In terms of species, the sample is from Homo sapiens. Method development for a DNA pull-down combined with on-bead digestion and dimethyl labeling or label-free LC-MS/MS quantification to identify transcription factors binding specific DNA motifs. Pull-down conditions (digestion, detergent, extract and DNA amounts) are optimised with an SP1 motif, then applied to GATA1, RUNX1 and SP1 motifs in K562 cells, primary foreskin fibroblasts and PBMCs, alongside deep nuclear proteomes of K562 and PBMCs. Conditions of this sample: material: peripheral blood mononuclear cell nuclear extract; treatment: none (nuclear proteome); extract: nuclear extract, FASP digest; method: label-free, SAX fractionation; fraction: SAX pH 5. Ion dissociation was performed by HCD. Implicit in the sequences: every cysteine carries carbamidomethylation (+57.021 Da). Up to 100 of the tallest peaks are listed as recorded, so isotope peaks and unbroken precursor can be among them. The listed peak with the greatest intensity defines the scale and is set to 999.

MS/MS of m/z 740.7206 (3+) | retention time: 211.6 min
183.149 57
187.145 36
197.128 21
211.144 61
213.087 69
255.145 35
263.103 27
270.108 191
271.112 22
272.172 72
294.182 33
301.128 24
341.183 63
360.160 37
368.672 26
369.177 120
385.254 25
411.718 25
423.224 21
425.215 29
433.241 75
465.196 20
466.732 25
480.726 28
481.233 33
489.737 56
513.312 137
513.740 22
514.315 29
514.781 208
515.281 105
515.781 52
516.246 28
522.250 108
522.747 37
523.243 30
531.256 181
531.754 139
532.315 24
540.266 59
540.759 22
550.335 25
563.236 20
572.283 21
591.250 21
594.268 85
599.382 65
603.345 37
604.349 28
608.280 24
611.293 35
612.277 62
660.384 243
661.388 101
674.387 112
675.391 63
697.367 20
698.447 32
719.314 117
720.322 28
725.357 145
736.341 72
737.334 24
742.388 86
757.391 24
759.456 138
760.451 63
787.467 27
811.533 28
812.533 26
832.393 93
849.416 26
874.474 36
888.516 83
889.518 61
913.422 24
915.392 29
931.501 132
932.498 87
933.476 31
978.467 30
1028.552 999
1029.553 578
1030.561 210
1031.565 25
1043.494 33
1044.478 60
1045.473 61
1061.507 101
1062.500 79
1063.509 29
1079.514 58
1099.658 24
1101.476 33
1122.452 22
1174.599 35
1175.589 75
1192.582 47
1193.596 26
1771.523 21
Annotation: 183.149 = int(LP-CO), 211.144 = int(LP), 255.145 = y2-NH3, 270.108 = int(PGD), 271.112 = int(PGD) 13C, 272.172 = y2, 360.160 = b6-NH3 2+, 368.672 = b6 2+, 369.177 = int(PGDV), 385.254 = y3, 425.215 = b7 2+, 480.726 = b8-H2O 2+, 489.737 = b8 2+, 513.312 = y5, 514.315 = y5 13C, 514.781 = y10 2+, 515.281 = y10 2+ 13C, 515.781 = y10 2+ 13C2, 516.246 = int(PGDVF), 531.256 = b9-H2O 2+, 531.754 = b9-H2O 2+ 13C, 540.266 = b9 2+, 591.250 = b5-NH3, 608.280 = b5, 660.384 = y6, 661.388 = y6 13C, 719.314 = b6-NH3, 720.322 = b6-NH3 13C, 736.341 = b6, 759.456 = y7, 832.393 = b7-NH3, 849.416 = b7, 874.474 = y8, 931.501 = y9, 932.498 = y9 13C, 978.467 = b8, 1028.552 = y10, 1029.553 = y10 13C, 1030.561 = y10 13C2, 1031.565 = y10 13C3, 1061.507 = b9-H2O, 1079.514 = b9, 1174.599 = b10-H2O
Leading candidate: QLDHNQLETLPGDVFGALPR (secure)
Modified residues: none | Protein match: Platelet glycoprotein V (GP5, P40197) | Residues: 393-412 | Taxon: Homo sapiens | Measured neutral mass: 2219.140 Da